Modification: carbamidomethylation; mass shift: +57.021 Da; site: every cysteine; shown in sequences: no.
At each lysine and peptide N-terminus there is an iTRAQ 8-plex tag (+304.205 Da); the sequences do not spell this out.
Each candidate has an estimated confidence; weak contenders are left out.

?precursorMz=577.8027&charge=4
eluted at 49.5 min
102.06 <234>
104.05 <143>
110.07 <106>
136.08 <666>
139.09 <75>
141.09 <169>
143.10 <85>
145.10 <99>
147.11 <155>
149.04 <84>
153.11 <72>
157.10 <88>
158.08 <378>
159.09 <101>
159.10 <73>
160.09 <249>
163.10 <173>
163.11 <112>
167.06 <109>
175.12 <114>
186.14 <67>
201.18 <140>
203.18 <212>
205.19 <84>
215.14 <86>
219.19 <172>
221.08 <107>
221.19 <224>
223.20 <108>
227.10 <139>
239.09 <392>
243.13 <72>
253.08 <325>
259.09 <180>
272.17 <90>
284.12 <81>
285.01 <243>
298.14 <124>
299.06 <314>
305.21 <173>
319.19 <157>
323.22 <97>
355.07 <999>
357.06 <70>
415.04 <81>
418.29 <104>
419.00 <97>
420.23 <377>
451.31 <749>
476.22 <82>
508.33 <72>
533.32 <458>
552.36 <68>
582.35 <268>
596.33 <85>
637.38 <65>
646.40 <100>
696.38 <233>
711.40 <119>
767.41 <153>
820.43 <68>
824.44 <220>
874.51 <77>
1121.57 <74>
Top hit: DIYAGPEAFSEIEMK
Match probability: 99%
Next best: none
Elemental formula: C90[13C]14H162N22[15N]2O32S
Error: -4.4 ppm
Cleavages seen: 9 of 14
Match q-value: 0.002
Precursor neutral mass: 2307.182 Da
Specificity: one end was not made by the enzyme
Stretches of unproven order: P6-A8, F9-I12
Peaks accounted for:
| m/z | ion |
|---|---|
| 451.31 | y1 |
| 582.35 | y2 |
| 711.40 | y3 |
| 420.23 | b1 |
| 533.32 | b2 |
| 696.38 | b3 |
| 767.41 | b4 |
| 824.44 | b5 |
| 1121.57 | b8 |
| 284.12 | GPE internal |
| 298.14 | PEA internal |
| 102.06 | imm. E |
| 104.05 | imm. M |
| 136.08 | imm. Y |
| 305.21 | whole tag |

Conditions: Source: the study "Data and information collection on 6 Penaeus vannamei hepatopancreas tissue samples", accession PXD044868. The sample derives from Penaeus vannamei. Sample details: material: hepatopancreas; treatment: white spot syndrome virus infection; time: 12 h post infection. Protein cleavage by trypsin. The instrument was Q Exactive HF.